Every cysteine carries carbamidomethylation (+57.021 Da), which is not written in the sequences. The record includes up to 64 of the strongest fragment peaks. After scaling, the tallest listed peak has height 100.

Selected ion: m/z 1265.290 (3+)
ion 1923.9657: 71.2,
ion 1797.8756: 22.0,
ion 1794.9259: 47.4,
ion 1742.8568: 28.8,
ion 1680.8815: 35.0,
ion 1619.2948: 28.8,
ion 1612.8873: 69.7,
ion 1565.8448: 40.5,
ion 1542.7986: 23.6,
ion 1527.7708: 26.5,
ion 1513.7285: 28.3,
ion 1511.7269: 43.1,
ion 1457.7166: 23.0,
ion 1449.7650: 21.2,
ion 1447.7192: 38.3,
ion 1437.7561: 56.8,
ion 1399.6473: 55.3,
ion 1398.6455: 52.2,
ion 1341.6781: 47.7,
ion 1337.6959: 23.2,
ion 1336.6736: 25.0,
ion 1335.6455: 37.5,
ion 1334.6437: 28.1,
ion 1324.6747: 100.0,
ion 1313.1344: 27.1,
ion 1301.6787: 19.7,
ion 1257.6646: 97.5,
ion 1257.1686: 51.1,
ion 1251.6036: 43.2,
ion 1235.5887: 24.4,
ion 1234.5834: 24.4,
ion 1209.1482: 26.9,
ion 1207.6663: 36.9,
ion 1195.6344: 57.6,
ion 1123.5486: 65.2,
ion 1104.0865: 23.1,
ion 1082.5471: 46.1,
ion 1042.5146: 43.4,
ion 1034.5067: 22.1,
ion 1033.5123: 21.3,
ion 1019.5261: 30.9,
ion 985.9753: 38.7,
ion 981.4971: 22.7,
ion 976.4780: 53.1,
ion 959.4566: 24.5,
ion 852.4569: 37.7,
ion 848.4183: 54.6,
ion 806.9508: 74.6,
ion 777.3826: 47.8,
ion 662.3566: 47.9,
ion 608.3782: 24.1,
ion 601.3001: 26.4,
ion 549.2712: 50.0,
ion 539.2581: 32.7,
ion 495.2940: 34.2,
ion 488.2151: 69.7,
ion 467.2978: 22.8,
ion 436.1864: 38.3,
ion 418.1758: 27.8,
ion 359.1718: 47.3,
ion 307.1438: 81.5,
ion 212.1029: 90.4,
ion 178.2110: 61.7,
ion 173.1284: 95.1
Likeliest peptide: unidentified

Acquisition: Sample: Borreliella burgdorferi. Sample details: run type: fraction series; strain: B31-5A4; extract: total proteome, high pH reversed-phase fractionation; fraction: fraction 7.